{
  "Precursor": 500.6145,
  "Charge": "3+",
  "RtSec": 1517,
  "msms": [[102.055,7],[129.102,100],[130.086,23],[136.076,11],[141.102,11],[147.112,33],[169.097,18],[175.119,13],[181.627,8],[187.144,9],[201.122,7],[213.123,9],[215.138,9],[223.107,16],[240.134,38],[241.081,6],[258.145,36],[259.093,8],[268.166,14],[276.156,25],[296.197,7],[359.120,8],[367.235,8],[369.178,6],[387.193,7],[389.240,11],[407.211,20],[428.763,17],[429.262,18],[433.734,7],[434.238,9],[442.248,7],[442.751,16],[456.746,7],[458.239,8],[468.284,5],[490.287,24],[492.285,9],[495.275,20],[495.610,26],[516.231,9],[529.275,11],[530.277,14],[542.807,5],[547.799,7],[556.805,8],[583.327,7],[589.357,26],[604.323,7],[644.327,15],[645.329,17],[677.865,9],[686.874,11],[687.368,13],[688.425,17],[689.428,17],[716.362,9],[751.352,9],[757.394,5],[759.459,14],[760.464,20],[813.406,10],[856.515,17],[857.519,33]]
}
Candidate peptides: {"KEEEKPAVVTIEK": "secure, 99%"}
Modifications: none; Error: -1.7 ppm; Observed mass: 1498.822 Da; Residues whose order the peaks leave open: K1-E2
Ions assigned:
- immonium E, 102.055
- y1-H2O, 129.102
- y1-NH3, 130.086
- y1, 147.112
- b2-H2O, 240.134
- b2, 258.145
- int PAV, 268.166
- y2, 276.156
- int PAVV, 367.235
- b3-H2O, 369.178
- y3, 389.240
- y8^2+, 428.763
- y8^2+ isotope, 429.262
- int PAVVT, 468.284
- y4, 490.287
- b4, 516.231
- y5, 589.357
- b5, 644.327
- y12-NH3^2+, 677.865
- y6, 688.425
- y7, 759.459
- y8, 856.515

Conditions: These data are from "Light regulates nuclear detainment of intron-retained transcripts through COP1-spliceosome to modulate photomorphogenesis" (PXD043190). The material is from Arabidopsis thaliana. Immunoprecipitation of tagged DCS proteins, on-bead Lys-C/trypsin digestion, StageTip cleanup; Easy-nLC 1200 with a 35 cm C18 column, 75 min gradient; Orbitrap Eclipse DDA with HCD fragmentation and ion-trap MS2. The protein sample was treated with trypsin for digestion. Note that fragmentation was by HCD.